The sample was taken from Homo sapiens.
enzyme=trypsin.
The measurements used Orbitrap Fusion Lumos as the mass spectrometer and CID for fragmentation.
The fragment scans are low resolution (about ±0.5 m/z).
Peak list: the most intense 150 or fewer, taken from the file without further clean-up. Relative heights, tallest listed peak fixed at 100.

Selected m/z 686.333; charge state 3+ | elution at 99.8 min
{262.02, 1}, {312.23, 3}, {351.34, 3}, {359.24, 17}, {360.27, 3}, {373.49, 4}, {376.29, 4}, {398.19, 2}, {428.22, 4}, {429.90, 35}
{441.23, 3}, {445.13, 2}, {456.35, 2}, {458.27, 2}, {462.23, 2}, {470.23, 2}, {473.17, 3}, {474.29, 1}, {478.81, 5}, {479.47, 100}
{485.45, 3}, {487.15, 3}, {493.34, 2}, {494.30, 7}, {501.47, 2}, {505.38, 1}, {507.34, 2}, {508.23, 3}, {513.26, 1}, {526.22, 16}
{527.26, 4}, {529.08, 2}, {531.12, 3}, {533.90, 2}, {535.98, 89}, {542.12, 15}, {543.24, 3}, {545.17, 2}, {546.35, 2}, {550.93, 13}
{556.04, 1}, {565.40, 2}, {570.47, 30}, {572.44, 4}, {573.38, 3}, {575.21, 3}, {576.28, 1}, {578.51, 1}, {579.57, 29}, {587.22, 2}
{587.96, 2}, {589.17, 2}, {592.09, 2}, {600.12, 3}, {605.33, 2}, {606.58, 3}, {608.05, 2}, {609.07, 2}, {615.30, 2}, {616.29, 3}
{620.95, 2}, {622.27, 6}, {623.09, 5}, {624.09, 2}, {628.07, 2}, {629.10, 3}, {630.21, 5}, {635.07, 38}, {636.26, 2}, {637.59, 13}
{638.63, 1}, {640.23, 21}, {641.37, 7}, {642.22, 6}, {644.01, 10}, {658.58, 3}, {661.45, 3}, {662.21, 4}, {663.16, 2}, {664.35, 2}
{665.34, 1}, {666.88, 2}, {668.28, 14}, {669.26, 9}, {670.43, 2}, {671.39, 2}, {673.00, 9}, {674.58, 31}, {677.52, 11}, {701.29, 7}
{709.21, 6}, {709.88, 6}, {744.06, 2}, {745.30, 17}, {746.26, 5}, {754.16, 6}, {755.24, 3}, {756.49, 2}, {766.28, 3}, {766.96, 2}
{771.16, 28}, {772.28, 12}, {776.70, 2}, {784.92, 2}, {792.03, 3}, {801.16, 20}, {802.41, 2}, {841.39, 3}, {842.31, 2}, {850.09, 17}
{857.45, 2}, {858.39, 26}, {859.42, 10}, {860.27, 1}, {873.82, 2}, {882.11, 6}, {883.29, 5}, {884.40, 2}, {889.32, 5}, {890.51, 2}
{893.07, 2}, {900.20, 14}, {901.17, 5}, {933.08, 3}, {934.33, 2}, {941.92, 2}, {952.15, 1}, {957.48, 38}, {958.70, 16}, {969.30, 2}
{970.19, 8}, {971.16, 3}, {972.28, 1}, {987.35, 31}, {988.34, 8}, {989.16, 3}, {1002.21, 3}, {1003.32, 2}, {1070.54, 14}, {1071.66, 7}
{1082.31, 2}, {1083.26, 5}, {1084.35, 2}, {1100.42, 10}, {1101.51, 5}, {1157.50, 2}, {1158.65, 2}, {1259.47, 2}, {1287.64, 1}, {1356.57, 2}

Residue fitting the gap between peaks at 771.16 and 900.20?
Spacing 129.04 -> glutamate (E), residue mass 129.04.

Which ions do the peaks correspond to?
359.24: y3 +PSR, 526.22: y4 +S(ph), 640.23: y5 +N, 771.16: y6 +M, 900.20: y7 +E, 987.35: y8 +S, 494.30: y8²⁺, 1100.42: y9 +L, 550.93: y9²⁺, 487.15: b3 +(tmt)-SGL, 616.29: b4 +E, 745.30: b5 +E, 858.39: b6 +L, 429.90: b6²⁺, 957.48: b7 +V, 479.47: b7²⁺, 1070.54: b8 +L, 535.98: b8²⁺, 1157.50: b9 +S, 579.57: b9²⁺, 644.01: b10²⁺ +E, 850.09: b13²⁺ +MNS(ph), 428.22: y4-H3PO4, 970.19: y8-NH3, 445.13: y8-H3PO4²⁺, 570.47: b9-H2O²⁺, 635.07: b10-H2O²⁺, 801.16: b13-H3PO4²⁺, 360.27: y3+i, 527.26: y4+i, 641.37: y5+i, 746.26: b5+i, 772.28: y6+i, 859.42: b6+i, 901.17: y7+i, 971.16: y8-NH3+i, 988.34: y8+i, 1071.66: b8+i, 1158.65: b9+i

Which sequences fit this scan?
(tmt)-SGLEELVLSEMNS(ph)PSR [very high]

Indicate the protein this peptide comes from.
GRIP1-associated protein 1 (GRIPAP1, Q4V328), residues 643 to 658.

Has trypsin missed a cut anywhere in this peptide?
No missed cleavages.

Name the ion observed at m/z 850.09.
The signal at m/z 850.09 corresponds to b13²⁺, namely the first 13 residues (SGLEELVLSEMNS), charge 2+.

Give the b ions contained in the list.
b3, b4, b5, b6, b7, b8, b9, b10 and b13.